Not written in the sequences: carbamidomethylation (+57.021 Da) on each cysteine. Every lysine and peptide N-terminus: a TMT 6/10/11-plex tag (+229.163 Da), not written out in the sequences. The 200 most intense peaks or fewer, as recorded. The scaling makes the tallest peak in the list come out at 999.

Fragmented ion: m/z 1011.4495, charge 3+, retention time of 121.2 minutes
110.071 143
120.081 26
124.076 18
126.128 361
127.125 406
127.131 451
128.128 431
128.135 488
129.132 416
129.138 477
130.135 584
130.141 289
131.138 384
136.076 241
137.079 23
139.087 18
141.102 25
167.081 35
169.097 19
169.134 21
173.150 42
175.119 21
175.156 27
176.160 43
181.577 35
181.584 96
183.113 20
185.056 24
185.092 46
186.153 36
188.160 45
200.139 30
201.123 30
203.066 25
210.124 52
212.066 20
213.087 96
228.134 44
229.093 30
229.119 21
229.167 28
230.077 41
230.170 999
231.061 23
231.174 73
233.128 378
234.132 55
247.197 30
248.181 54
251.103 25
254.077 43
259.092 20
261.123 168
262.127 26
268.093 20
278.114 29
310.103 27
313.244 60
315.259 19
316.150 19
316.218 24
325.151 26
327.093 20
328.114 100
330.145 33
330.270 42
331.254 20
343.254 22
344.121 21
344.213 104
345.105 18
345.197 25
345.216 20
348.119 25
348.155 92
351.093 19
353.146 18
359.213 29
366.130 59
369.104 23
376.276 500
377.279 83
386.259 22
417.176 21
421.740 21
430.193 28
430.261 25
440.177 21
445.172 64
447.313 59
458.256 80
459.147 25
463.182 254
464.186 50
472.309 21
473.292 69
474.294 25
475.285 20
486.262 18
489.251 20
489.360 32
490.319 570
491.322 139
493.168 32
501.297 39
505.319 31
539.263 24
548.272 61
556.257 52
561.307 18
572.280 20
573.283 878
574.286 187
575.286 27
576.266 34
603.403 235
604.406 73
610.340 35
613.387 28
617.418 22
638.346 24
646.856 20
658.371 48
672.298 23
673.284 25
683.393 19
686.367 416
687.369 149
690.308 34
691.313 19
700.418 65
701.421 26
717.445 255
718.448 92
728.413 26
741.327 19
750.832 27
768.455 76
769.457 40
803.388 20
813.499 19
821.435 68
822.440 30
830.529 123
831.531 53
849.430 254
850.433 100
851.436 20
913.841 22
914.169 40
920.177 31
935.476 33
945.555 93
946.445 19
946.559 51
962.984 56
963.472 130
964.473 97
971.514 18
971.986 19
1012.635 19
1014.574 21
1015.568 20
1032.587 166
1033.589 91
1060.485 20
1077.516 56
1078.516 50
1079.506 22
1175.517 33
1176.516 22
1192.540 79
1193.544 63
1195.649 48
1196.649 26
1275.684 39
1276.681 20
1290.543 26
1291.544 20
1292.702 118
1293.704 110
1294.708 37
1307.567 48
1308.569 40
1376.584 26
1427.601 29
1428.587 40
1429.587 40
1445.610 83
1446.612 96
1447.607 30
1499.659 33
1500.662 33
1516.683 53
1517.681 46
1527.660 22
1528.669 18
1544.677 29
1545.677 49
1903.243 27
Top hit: NNDIYNNDDS(ph)S(ph)VPYSDLNINK
Estimated probability: 99%
Mods: phosphorylation on S10 and phosphorylation on S11 | Elemental formula: C117[13C]8H194N30[15N]2O51P2 | Share of listed intensity explained: 81% | Bonds covered: 18 of 20 | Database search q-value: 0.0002 | Taxon: Plasmodium falciparum | Neutral mass: 3031.327 Da | Stretches of unproven order: S10-V12
What each peak is:
126.128 tag reporter
127.125 tag reporter
127.131 tag reporter
128.128 tag reporter
128.135 tag reporter
129.132 tag reporter
129.138 tag reporter
130.135 tag reporter
130.141 tag reporter
131.138 tag reporter
136.076 Imm-Y
137.079 Imm-Y 13C
185.056 internal SD-H2O
200.139 internal LN-CO
201.123 internal DI-CO
203.066 internal SD
228.134 internal LN
229.093 internal NN
229.119 internal DI
230.077 internal ND
230.170 tag ion
231.061 internal DD
231.174 tag ion 13C
233.128 internal PY-CO
234.132 internal PY-CO 13C
251.103 internal YS
261.123 internal PY
262.127 internal PY 13C
278.114 internal YN
316.150 internal SDL
316.218 a1
330.145 internal PYS-H2O
344.121 internal NND
344.213 b1
345.105 internal NDD
345.216 b1 13C
348.119 internal YSD-H2O
348.155 internal PYS
366.130 internal YSD
376.276 y1
377.279 y1 13C
430.193 internal SDLN
430.261 a2
458.256 b2
459.147 internal NNDD
463.182 internal PYSD
464.186 internal PYSD 13C
472.309 y2-H2O
473.292 y2-NH3
474.294 y2-NH3 13C
490.319 y2
491.322 y2 13C
556.257 b3-NH3
573.283 b3
574.286 b3 13C
575.286 b3 13C2
576.266 internal PYSDL
603.403 y3
604.406 y3 13C
638.346 y9-NH3++
646.856 y9++
658.371 a4
686.367 b4
687.369 b4 13C
690.308 internal PYSDLN
691.313 internal PYSDLN 13C
700.418 y4-NH3
701.421 y4-NH3 13C
717.445 y4
718.448 y4 13C
813.499 y5-NH3
821.435 a5
822.440 a5 13C
830.529 y5
831.531 y5 13C
849.430 b5
850.433 b5 13C
851.436 b5 13C2
935.476 a6
945.555 y6
946.445 b6-NH3
946.559 y6 13C
963.472 b6
964.473 b6 13C
1014.574 y7-H2O
1032.587 y7
1033.589 y7 13C
1060.485 b7-NH3
1077.516 b7
1078.516 b7 13C
1175.517 b8-NH3
1176.516 b8-NH3 13C
1192.540 b8
1193.544 b8 13C
1195.649 y8
1196.649 y8 13C
1275.684 y9-NH3
1276.681 y9-NH3 13C
1290.543 b9-NH3
1291.544 b9-NH3 13C
1292.702 y9
1293.704 y9 13C
1294.708 y9 13C2
1307.567 b9
1308.569 b9 13C
1376.584 b10-H3PO4

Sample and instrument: Material from Plasmodium falciparum 3D7 was analysed. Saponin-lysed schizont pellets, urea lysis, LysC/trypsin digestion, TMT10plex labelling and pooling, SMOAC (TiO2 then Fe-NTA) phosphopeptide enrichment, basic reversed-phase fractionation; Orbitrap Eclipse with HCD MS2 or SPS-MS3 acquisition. Recorded for this sample: strain: 3D7 DiCre PP7-HA:loxP; material: schizonts (saponin-lysed parasite pellet); medium: RPMI 1640 with Albumax II in human erythrocytes; extract: SMOAC phosphopeptide enrichment, basic reversed-phase fractionation; tmt channels: vehicle (DMSO) vs rapamycin-induced PP7 disruption, 5 each; fraction: fraction 4. Digested with trypsin. Instrument: Orbitrap Eclipse; fragmentation: HCD.